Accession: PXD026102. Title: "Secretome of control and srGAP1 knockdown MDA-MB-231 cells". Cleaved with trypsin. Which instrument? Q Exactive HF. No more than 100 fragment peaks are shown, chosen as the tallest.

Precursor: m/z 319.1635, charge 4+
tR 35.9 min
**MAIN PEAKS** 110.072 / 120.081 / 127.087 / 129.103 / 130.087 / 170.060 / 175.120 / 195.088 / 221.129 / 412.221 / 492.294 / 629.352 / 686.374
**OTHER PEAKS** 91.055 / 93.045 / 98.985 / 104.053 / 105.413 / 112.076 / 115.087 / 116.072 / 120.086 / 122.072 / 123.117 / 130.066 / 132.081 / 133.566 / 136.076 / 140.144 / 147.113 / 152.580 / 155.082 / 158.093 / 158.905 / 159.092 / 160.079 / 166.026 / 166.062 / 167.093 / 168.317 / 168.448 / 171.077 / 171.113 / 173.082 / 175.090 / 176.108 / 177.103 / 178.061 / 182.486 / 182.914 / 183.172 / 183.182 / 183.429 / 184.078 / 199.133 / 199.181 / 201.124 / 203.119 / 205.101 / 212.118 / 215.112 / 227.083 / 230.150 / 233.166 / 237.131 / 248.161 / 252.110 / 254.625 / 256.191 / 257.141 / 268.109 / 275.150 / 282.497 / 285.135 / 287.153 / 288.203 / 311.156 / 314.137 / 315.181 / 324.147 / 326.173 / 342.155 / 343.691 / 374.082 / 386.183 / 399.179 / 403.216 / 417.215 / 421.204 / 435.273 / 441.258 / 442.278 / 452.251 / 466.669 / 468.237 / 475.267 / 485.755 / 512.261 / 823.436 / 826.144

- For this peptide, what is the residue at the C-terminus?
  Residue: arginine (R).

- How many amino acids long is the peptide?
  Number of residues: 11.

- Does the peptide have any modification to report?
  Nope.

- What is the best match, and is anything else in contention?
  AMTFHGHGFLR
Conf.: almost certain

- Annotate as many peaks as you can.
  imm M (104.05); imm H (110.07); imm F (120.08); y1-NH3 (158.09); a2 (175.09); y1 (175.12); int(GHG) (252.11); y7³⁺ (275.15); y2 (288.20); b6-H2O²⁺ (314.14); y5²⁺ (315.18); int(FHG) (342.16); y6²⁺ (343.69); int(TFH) (386.18); int(GHGF) (399.18); y7²⁺ (412.22); y3 (435.27); y4-NH3 (475.27); y8²⁺ (485.76); y4 (492.29); y5 (629.35); y6 (686.37); y7 (823.44)

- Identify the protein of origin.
  Laminin subunit alpha-5 (LAMA5, O15230), residues 3124 to 3134.

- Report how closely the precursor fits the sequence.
  The theoretical m/z is 319.1619, which gives an error of +4.9 ppm.

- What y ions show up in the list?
  y1, y2, y3, y4, y5, y6, y7 and y8.